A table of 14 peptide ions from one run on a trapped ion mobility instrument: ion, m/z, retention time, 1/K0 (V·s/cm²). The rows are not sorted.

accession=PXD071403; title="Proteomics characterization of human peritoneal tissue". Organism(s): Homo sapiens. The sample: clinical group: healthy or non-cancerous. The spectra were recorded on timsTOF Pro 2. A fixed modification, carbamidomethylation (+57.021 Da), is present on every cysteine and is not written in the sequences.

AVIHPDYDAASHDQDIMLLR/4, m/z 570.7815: 47.7 min, 1/K0 0.852
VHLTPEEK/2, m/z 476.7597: 6.2 min, 1/K0 0.847
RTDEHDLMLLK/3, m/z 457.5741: 27.8 min, 1/K0 0.794
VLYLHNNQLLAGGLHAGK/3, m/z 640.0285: 39.4 min, 1/K0 0.962
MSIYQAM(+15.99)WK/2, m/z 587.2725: 41.5 min, 1/K0 0.891
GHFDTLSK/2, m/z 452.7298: 8.9 min, 1/K0 0.803
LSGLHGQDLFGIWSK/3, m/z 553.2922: 64.2 min, 1/K0 0.802
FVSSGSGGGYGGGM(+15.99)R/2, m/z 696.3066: 10.8 min, 1/K0 0.945
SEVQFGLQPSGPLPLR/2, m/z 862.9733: 61.2 min, 1/K0 1.070
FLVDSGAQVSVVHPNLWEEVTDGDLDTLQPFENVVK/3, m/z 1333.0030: 85.8 min, 1/K0 1.194
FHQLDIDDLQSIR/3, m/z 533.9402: 54.3 min, 1/K0 0.818
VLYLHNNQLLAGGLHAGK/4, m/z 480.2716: 39.4 min, 1/K0 0.816
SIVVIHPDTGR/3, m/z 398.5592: 19.9 min, 1/K0 0.803
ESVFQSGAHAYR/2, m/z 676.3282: 19.4 min, 1/K0 0.962